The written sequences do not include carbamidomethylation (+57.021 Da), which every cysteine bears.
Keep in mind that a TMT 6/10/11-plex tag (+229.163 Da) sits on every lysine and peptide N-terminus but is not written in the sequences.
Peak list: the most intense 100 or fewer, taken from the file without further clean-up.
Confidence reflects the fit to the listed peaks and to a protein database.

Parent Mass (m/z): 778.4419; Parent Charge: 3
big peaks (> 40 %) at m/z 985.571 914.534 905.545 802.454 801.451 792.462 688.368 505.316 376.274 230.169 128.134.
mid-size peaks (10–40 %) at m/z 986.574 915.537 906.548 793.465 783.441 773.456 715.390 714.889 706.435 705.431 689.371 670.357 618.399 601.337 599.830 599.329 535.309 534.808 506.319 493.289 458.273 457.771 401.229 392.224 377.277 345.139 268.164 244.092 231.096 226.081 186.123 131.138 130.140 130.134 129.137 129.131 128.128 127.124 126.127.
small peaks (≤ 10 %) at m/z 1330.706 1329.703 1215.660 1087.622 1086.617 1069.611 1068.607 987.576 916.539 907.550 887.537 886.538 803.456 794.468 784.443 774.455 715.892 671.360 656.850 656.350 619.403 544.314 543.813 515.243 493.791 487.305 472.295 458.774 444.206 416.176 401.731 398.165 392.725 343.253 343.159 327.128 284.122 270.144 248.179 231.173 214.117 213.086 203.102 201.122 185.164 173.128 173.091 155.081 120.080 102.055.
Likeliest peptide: LEESLLATENVISSLEK
Match confidence: 99%
Runners-up: nothing close
Modified residues: only the fixed ones; Backbone bonds with an ion: 16 of 16; Protein match: Kinesin-like protein KIF15 (Kif15, Q6P9L6); Location: 959-975; Neutral mass: 2332.304 Da
Matched peaks: 376.274 (y1), 505.316 (y2), 618.399 (y3), 705.431 (y4), 792.462 (y5), 905.545 (y6), 343.253 (b1), 472.295 (b2), 601.337 (b3), 688.368 (b4), 801.451 (b5), 914.534 (b6), 985.571 (b7), 1086.617 (b8), 1215.660 (b9), 1329.703 (b10), 487.305 (y2-H2O), 887.537 (y6-H2O), 670.357 (b4-H2O), 783.441 (b5-H2O), 1068.607 (b8-H2O), 773.456 (a5), 886.538 (a6), 155.081 (internal-AT-H2O), 173.091 (internal-AT), 173.128 (internal-SL-CO), 186.123 (internal-NV-CO), 201.122 (internal-SL), 203.102 (internal-TE-CO), 213.086 (internal-TE-H2O), 214.117 (internal-NV), 226.081 (internal-EN-H2O), 231.096 (internal-TE), 244.092 (internal-EN), 327.128 (internal-TEN-H2O), 343.159 (internal-ENV), 345.139 (internal-TEN), 416.176 (internal-ATEN), 444.206 (internal-TENV), 102.055 (immonium E), 230.169 (tag ion), 126.127 (reporter), 127.124 (reporter), 128.128 (reporter), 128.134 (reporter), 129.131 (reporter), 129.137 (reporter), 130.134 (reporter), 130.140 (reporter), 131.138 (reporter), 231.173 (tag ion isotope), 377.277 (y1 isotope), 506.319 (y2 isotope), 619.403 (y3 isotope), 671.360 (b4-H2O isotope), 689.371 (b4 isotope), 706.435 (y4 isotope), 774.455 (a5 isotope), 784.443 (b5-H2O isotope), 793.465 (y5 isotope), 794.468 (y5 2nd isotope), 802.454 (b5 isotope), 803.456 (b5 2nd isotope), 906.548 (y6 isotope), 907.550 (y6 2nd isotope), 915.537 (b6 isotope), 916.539 (b6 2nd isotope), 986.574 (b7 isotope), 987.576 (b7 2nd isotope), 1069.611 (b8-H2O isotope), 1087.622 (b8 isotope), 1330.706 (b10 isotope)

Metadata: The analysed material came from Mus musculus. Sample conditions: material: CD4+ T cell blasts; extract: streptavidin affinity purification; mixed: p110δ-AviTag vs control pull-down, unstimulated vs TCR-stimulated. The peptides result from digestion with trypsin. Fragment spectra were generated by HCD and measured on Q Exactive Plus.